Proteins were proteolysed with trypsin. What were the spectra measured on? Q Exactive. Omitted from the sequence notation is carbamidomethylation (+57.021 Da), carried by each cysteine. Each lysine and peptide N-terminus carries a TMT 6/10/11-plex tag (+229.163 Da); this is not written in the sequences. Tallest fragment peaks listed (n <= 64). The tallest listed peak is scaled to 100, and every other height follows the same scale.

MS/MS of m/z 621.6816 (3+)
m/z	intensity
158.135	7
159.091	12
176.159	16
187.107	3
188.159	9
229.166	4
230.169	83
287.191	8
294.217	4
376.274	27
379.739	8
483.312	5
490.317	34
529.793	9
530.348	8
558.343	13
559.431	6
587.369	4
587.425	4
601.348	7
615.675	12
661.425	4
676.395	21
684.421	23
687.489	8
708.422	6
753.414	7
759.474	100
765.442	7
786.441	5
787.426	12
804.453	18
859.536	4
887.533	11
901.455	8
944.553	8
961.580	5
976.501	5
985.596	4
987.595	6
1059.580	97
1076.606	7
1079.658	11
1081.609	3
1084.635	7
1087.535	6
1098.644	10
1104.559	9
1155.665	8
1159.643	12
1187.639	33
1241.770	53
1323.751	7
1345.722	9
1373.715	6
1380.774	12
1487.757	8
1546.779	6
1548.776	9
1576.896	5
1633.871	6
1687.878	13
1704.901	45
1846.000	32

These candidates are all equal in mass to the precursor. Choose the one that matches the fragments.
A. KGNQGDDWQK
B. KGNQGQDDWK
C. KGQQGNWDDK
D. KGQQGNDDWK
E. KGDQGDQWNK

E. Count the b and y ions that match: 4 for A, 4 for B, 4 for C, 4 for D and 15 for E.

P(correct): 0.99
Fragment assignments: 759.474 -> b(3), 1059.580 -> b(6), 230.169 -> intact tag, 490.317 -> y(2), 1187.639 -> b(7), 376.274 -> y(1), 676.395 -> y(3), 804.453 -> y(4), 159.091 -> imm. W, 787.426 -> y(4)-NH3, 615.675 -> parent-H2O+++, 1159.643 -> a(7), 887.533 -> b(4), 1104.559 -> y(7), 1345.722 -> a(8), 1487.757 -> b(9), 944.553 -> b(5), 559.431 -> a(1), 1373.715 -> b(8), 1087.535 -> y(7)-NH3, 786.441 -> y(4)-H2O, 976.501 -> y(6), 859.536 -> a(4), 587.425 -> b(1), 294.217 -> b(1)++